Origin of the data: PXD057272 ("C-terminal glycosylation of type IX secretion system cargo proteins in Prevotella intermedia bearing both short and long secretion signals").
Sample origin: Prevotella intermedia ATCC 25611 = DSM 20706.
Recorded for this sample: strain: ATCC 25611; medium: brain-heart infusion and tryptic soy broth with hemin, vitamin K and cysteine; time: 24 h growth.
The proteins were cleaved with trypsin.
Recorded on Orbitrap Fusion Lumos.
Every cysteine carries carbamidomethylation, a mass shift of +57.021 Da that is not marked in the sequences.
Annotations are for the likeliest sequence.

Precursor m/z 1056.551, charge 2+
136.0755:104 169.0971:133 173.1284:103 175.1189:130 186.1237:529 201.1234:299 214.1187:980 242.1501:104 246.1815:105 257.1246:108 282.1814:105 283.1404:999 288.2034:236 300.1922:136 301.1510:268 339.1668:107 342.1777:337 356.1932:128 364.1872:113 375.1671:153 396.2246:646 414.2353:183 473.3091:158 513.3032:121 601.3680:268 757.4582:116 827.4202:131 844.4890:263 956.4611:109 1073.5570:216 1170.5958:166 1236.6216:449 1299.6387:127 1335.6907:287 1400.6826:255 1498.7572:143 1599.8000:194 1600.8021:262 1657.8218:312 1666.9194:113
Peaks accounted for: -
First choice: unidentified
Measured neutral mass: 2111.087 Da